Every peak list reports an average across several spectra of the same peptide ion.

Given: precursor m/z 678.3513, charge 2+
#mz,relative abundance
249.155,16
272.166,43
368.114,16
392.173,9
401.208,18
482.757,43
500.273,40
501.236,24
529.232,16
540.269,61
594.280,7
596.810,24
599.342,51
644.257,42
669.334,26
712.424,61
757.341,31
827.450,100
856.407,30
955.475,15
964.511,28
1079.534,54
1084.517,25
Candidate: YIDHDLVVEPR, probability 0.99
Mods: none
Elemental formula: C61H94N16O19
Monoisotopic mass: 1354.6881 Da
Share of listed intensity explained: 99%
Labelled peaks: y7+ at 827.450 | y9++ at 540.269 | y6+ at 712.424 | y9+ at 1079.534 | y5+ at 599.342 | y8++ at 482.757 | y2+ at 272.166 | b5+ at 644.257 | y4+ at 500.273 | b6+ at 757.341 | b7+ at 856.407 | y8+ at 964.511 | p-H2O++ at 669.334 | b9+ at 1084.517 | y10++ at 596.810 | a4+ at 501.236 | y3+ at 401.208 | internal-DHD at 368.114 | a2+ at 249.155 | b4+ at 529.232 | b8+ at 955.475 | b3+ at 392.173

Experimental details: Species: Zea mays. The fragmentation method was CID.